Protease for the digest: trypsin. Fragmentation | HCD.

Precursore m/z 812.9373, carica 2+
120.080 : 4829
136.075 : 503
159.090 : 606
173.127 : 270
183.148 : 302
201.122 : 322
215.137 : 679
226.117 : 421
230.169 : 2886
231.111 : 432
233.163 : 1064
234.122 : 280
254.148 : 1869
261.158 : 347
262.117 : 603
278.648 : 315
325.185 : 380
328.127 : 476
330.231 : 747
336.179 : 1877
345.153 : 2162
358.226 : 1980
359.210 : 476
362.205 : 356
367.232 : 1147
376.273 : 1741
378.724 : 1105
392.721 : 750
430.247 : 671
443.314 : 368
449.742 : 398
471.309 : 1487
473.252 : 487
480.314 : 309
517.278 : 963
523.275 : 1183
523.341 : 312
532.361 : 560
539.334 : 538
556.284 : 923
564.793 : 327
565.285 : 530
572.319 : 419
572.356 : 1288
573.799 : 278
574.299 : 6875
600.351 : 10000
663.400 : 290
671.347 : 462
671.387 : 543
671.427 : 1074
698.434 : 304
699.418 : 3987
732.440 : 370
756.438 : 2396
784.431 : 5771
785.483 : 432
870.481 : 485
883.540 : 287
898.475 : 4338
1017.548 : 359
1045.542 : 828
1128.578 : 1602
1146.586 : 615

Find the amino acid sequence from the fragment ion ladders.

Precursor m/z 812.9373 at 2+ works out to 1623.860 Da neutral mass.

Start at 1.007 (a proton) and follow the b series from the N-terminus:
b1 359.210: +358.203 = E with the terminal +229.16
b2 430.247: +71.037 = A
b3 517.278: +87.031 = S
b4 574.299: +57.021 = G
b5 671.347: +97.048 = P
b6 784.431: +113.084 = L/I
b7 898.475: +114.044 = N
b8 1045.542: +147.067 = F
b9 1146.586: +101.044 = T
The last b ion falls 460.27 short of MH+ minus water, which corresponds to a gap, not read here

The steps fix [+229.1629]-EASGPLNFT{460.27}, where a mass stands for residues that they leave open. L is written for L/I.

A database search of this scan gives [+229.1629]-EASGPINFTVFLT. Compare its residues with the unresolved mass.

460.27 = VFLT (calculated 460.269)
Its calculated mass is 1623.871 Da, and the precursor gives 1623.860.

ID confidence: 0.99
Fragment ions: 120.080 -> F immonium, 215.137 -> y2-H2O, 230.169 -> intact tag, 325.185 -> int. PIN, 359.210 -> b1, 362.205 -> y3-H2O, 430.247 -> b2, 517.278 -> b3, 556.284 -> b4-H2O, 574.299 -> b4, 671.347 -> b5, 756.438 -> a6, 784.431 -> b6, 870.481 -> a7, 898.475 -> b7, 1017.548 -> a8, 1045.542 -> b8, 1128.578 -> b9-H2O, 1146.586 -> b9